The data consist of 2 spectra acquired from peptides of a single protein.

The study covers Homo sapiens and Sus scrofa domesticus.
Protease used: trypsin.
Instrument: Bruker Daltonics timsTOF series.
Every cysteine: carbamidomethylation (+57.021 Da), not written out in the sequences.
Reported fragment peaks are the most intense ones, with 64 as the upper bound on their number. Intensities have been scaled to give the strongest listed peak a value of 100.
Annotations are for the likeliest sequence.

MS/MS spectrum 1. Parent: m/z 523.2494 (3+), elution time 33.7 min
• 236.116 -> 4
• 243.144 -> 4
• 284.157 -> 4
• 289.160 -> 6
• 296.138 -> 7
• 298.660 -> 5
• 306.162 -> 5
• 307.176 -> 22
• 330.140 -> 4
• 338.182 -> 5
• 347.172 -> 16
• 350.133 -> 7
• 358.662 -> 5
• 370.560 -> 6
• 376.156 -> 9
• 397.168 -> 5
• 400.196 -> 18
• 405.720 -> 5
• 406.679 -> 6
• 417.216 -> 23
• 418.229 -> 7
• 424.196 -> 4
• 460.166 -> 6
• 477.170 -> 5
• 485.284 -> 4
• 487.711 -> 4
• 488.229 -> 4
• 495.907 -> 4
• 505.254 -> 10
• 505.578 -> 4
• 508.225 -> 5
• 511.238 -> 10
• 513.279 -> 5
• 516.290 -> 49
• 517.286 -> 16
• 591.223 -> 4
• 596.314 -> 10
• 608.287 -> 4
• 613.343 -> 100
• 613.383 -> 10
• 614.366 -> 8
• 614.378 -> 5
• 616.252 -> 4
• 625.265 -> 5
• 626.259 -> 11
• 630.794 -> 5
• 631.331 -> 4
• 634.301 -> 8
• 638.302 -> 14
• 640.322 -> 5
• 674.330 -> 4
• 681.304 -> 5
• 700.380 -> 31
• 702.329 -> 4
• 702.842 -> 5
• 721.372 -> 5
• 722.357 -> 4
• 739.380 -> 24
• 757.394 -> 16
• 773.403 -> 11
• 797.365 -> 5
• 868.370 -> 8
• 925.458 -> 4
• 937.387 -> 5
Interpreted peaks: y2 = 289.16 | y5-NH3++ = 298.66 | y5++ = 307.18 | b3-NH3 = 330.14 | b3 = 347.17 | internal-AYD = 350.13 | y3-NH3 = 400.20 | y3 = 417.22 | y4 = 516.29 | y5-NH3 = 596.31 | y5 = 613.34 | b5 = 625.27 | y11-NH3++ = 638.30 | y6 = 700.38 | y12-NH3++ = 702.33 | y7-H2O = 739.38 | y7 = 757.39 | b7 = 868.37 | y8-H2O = 925.46 | b8-H2O = 937.39
Interpretation: FQAYDWGSPVQNR
Reliability: 99%

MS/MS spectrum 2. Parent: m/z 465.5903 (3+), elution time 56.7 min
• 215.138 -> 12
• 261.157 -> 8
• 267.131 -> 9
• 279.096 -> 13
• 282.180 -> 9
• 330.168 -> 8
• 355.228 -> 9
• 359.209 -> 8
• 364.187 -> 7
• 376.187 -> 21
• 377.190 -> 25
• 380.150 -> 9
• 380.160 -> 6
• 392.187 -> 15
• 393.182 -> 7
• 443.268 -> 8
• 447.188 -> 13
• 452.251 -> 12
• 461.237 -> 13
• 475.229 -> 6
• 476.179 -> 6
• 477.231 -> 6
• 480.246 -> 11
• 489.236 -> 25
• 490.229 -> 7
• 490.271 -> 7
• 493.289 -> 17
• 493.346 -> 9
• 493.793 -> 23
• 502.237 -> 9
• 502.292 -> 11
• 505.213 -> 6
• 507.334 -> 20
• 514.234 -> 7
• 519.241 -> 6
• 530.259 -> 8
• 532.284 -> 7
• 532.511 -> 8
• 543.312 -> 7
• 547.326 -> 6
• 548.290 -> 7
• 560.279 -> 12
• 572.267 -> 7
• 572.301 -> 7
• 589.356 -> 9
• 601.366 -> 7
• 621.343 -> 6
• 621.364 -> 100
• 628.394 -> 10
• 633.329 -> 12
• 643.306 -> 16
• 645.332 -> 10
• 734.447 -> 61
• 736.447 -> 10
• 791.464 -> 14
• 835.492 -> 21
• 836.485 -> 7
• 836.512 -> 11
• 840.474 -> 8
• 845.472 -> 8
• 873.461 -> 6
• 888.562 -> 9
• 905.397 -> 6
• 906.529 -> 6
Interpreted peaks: b2 = 279.10 | internal-LPA = 282.18 | internal-TID = 330.17 | y6-NH3++ = 359.21 | a3 = 364.19 | internal-IDF = 376.19 | b3 = 392.19 | b4 = 489.24 | y9-H2O++ = 493.29 | y9++ = 502.29 | b5 = 560.28 | y5 = 621.36 | b6-H2O = 643.31 | y6 = 734.45 | y7 = 835.49 | y8 = 906.53
Interpretation: YDLPATIDFIVK
Reliability: 99%

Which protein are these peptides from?
Gastric triacylglycerol lipase (LIPF, P07098, Homo sapiens).

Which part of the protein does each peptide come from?
YDLPATIDFIVK (148-159), FQAYDWGSPVQNR (303-315).

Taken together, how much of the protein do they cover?
Residues covered: 25; residues in the protein: 398; coverage: 6%.